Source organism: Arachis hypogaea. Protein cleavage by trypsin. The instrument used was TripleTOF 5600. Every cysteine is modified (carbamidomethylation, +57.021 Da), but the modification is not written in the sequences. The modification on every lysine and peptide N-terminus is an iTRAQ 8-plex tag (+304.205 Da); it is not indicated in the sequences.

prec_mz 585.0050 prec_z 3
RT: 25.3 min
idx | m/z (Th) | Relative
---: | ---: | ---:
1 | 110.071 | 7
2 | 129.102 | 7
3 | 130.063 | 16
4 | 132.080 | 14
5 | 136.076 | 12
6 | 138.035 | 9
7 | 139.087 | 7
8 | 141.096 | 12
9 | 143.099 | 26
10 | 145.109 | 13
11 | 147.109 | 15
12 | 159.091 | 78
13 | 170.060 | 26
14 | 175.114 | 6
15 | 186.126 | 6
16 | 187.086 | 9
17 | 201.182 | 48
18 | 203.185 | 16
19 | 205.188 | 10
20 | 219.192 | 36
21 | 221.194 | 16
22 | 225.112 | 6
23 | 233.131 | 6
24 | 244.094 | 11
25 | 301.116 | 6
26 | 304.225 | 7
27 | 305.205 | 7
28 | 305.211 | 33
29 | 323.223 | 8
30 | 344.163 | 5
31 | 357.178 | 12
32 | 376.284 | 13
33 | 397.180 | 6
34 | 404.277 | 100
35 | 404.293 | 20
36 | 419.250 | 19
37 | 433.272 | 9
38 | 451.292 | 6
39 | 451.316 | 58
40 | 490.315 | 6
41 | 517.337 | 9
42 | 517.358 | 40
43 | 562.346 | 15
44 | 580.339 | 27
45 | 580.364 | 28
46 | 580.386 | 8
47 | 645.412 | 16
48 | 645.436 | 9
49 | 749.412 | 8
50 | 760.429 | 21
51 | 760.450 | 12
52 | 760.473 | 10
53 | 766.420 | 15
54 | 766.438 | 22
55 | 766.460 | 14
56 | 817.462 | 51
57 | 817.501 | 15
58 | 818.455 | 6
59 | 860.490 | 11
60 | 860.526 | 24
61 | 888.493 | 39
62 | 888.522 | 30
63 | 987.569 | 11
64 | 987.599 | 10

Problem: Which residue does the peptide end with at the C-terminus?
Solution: K = lysine.

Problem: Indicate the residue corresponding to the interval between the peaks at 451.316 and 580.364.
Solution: For a gap of 129.048, the match is glutamate (E), with residue mass 129.043.

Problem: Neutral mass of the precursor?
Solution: 1751.993 Da. Working: subtract the proton mass 1.00728 from the m/z, then multiply by 3.

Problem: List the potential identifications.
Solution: {"VLQDGAVWEK": "almost certain"}

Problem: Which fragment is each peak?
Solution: 404.28 -> b1; 159.09 -> immonium W; 451.32 -> y1; 817.46 -> b5; 517.36 -> b2; 305.21 -> cleaved tag; 888.52 -> b6; 580.36 -> y2; 766.44 -> y3; 645.41 -> b3; 562.35 -> y2-18; 376.28 -> a1; 760.45 -> b4; 987.57 -> b7; 749.41 -> y3-17

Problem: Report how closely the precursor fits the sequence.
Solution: Theory gives m/z 585.0083; the error is then -5.7 ppm.

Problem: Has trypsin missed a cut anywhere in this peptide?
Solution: No missed cleavages.

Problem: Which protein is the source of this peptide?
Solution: coproporphyrinogen oxidase (Ahy_B07g088937, A0A444YFW7), residues 131 to 140.

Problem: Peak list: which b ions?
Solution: b1, b2, b3, b4, b5, b6 and b7.